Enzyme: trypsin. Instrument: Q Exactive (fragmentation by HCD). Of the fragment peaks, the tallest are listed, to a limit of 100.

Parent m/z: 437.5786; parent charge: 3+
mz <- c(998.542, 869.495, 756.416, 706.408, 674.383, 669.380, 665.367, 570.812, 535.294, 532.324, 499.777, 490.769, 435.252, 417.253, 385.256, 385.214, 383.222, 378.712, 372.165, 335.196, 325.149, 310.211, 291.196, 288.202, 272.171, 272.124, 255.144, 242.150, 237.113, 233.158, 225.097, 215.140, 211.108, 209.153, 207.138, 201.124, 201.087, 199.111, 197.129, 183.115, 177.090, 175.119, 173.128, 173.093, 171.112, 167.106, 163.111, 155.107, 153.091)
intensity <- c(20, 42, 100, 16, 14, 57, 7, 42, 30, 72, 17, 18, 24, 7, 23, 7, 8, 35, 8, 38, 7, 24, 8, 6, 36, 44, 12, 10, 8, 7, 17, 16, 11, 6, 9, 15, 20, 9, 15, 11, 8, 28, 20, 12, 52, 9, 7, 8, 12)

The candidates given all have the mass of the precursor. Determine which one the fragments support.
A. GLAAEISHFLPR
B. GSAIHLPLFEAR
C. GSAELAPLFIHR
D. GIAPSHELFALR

It is A, GLAAEISHFLPR.

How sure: very strong, 99%
Interpreted peaks: 171.112 -> b2, 173.093 -> internal-AE-CO, 173.128 -> internal-IS-CO, 175.119 -> y1, 183.115 -> internal-IS-H2O, 201.087 -> internal-AE, 201.124 -> internal-IS, 225.097 -> internal-SH, 242.150 -> b3, 255.144 -> y2-NH3, 272.124 -> internal-AAE, 272.171 -> y2, 335.196 -> y5^2+, 372.165 -> internal-SHF, 378.712 -> y6^2+, 385.256 -> y3, 435.252 -> y7^2+, 490.769 -> y8-H2O^2+, 499.777 -> y8^2+, 532.324 -> y4, 535.294 -> y9^2+, 570.812 -> y10^2+, 669.380 -> y5, 756.416 -> y6, 869.495 -> y7, 998.542 -> y8